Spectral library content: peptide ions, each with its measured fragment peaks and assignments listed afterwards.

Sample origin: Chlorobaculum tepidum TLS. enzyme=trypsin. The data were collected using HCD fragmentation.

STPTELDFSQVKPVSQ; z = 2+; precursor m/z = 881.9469
181.097=52,189.087=15 "b2",197.017=9,197.078=9,197.128=25,199.107=65,209.457=11,216.098=48 "y2-18"
217.081=16 "y2-17",226.527=10,231.097=24,234.108=100 "y2",246.090=11,263.102=25,263.340=10,282.144=13
284.160=33 "int. PVS",307.212=14,310.139=75 "int. PTE-18",315.167=16 "y3-18",325.223=13 "int. VKP",328.150=72 "int. PTE",360.780=13,363.166=14 "int. FSQ"
394.244=13,412.255=19 "int. KPVS",430.174=17,430.229=89 "y4",441.234=32 "int. PTEL",459.419=12,462.234=14 "int. FSQV",478.191=23 "int. DFSQ"
480.212=17,556.261=70 "int. PTELD",558.324=73 "y5",577.264=22,657.393=18 "y6",670.903=15,684.141=12,787.909=16 "y14^2"
788.406=25 "y14^2 13C",863.670=14,865.419=19,872.481=15 "y8",900.410=16,1002.100=14,1002.233=16,1017.497=15
1018.487=15,1134.575=34 "y10",1142.503=13,1247.679=14,1248.672=18,1376.701=19 "y12"
Probability correct: 99%

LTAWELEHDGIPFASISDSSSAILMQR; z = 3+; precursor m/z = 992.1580
183.113=4 "int. SI-18",183.150=6 "int. IP-28",187.144=4 "a2",194.418=3,197.128=9 "b2-18",201.123=9 "int. SI",209.103=8,211.144=5 "int. IP"
213.159=3,215.139=6 "b2",217.133=29 "int. PF-28",227.103=4,244.165=6,245.128=37 "int. PF",253.093=6 "int. HD",254.151=4
268.165=7 "b3-18",286.151=4 "y2-17",288.135=4,303.177=13 "y2",316.165=25 "int. PFA",317.134=3,385.187=25,395.564=3
403.198=9 "int. PFAS",417.192=5 "y3-17",423.199=5 "int. HDGI",434.218=21 "y3",444.260=5,498.268=4,516.283=5 "int. PFASI",522.264=4
524.245=5,530.274=4 "y4-17",547.302=24 "y4",552.243=6,593.303=4,601.301=4 "b5",637.331=4,650.300=4
660.388=8 "y5",665.325=7,689.812=4,710.341=6,714.386=4 "b6",715.127=4,731.423=15 "y6",780.355=4
794.369=5,818.456=21 "y7",825.314=4,888.475=5,891.535=3,905.487=26 "y8",938.398=5,956.502=6
980.464=9,1002.302=4,1023.490=6,1051.472=6,1095.510=12 "b9",1107.546=33 "y10",1124.538=5 "a10",1152.531=45 "b10"
1176.564=9 "y11-18",1194.577=100 "y11",1219.607=5,1237.619=29 "a11",1247.599=5 "b11-18",1265.616=78 "b11",1307.658=13 "y12",1394.695=23 "y13"
1419.694=8,1465.730=13 "y14",1580.772=5 "b14",1612.796=5 "y15",1649.798=5 "b15-18",1709.845=5 "y16",1710.851=8 "y16 13C"
Probability correct: 99%

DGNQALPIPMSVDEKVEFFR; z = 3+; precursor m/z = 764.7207
183.149=39,199.181=5,200.103=5,201.105=21,205.097=9,207.113=5,211.144=27,215.139=5
229.100=13,230.077=5,233.165=54,240.134=5,243.109=8,261.160=15,262.118=5,269.089=7 "b3-18"
271.140=6,276.134=6,282.180=6 "int. ALP",286.139=7,287.099=24 "b3",298.140=6,301.187=6,304.125=7
304.166=5,316.133=15 "int. PMS",317.220=5,354.179=5,363.166=7,372.188=16,377.148=7,380.120=5
398.130=5 "b4-17",406.136=8,415.156=8 "b4",424.146=15,434.131=8,441.173=8,447.186=9,451.158=5
452.142=14,469.167=13 "b5-17",469.256=8 "y3",480.282=5,486.194=21 "b5",530.228=8 "int. PMSVD",554.257=6,572.814=6
598.299=8 "y4",599.280=5 "b6",628.318=11 "y10^2",628.820=12 "y10^2 13C",636.348=6,664.352=7,674.350=5,689.663=5
692.362=49,693.839=13 "y11^2",697.368=12 "y5",733.361=8 "y12-18^2",738.385=6,742.300=5,742.366=100 "y12^2",747.394=5
781.400=6,781.909=6,798.908=6 "y13^2",816.926=12,825.463=17 "y6",829.419=14,838.439=5,847.432=8 "y14^2"
886.430=5,905.081=5,930.467=18,940.448=5,954.503=20 "y7",1016.510=5,1017.011=8,1029.542=6
1069.532=34 "y8",1086.557=35,1144.626=14,1168.606=13 "y9",1196.602=5,1197.605=6,1199.649=9,1200.645=11
1255.632=39 "y10",1316.637=5,1327.697=17,1386.678=14 "y11",1416.697=6,1466.719=5,1474.770=6,1475.773=6
1483.724=81 "y12",1561.807=12,1632.866=5,1693.884=6
Probability correct: 90%

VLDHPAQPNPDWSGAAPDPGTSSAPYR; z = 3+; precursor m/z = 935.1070
184.108=7 "int. PN-28",185.092=11 "int. PD-28",212.103=18 "int. PN",213.087=52 "int. PD",216.098=12 "int. SGA",228.134=19,251.102=8,279.098=13
297.155=21 "y5^2",307.658=7,327.203=11,357.157=7,357.249=10,360.947=9,360.975=7,361.001=9
366.177=8 "int. LDH",371.171=13,378.165=16,399.167=9 "int. PDW",418.207=9 "y3-17",424.182=13 "int. PNPD",434.212=12 "int. HPAQ",435.235=20 "y3"
437.250=22 "a4",459.227=16 "y9-18^2",465.245=26 "b4",468.232=33 "y9^2",478.237=13 "b9-17^2",481.587=8,483.218=8,506.224=21
506.268=8 "y4",507.228=24,578.303=14,593.306=9 "y5",605.293=28,606.296=53,633.335=13 "b6",650.359=12
680.338=18 "y6",705.363=15,720.335=13 "b13-18^2",748.850=14 "b14-18^2",761.393=74 "b7",838.407=20 "y8",917.448=11 "y9-18",918.434=16 "y9-17"
972.489=46 "b9",1002.635=13,1002.749=13,1147.537=100 "y11",1184.567=38 "b11",1218.578=23 "y12",1289.608=12 "y13",1311.626=9
1346.627=14 "y14",1433.666=21 "y15",1656.772=22 "b16"
Probability correct: 99%

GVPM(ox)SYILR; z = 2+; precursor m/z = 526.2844
186.088=7,199.108=6,199.180=25,203.201=5,225.630=6,226.155=17 "a3",227.175=9,245.096=10
246.992=7,258.108=7,262.119=15,288.204=7 "y2",314.172=9,333.155=9,339.394=8,348.712=7
373.208=19,380.271=7,416.239=36 "y7-64^2",448.239=100 "y7^2",467.710=7,564.346=9 "y4",598.359=10,605.467=7
651.383=59 "y5",669.285=7,702.406=11,718.374=11,734.418=22 "y6-64",766.447=22,772.363=8,795.386=8
798.418=23 "y6",831.473=25 "y7-64",866.418=18,895.472=17 "y7",951.433=9,1001.723=10
Probability correct: 99%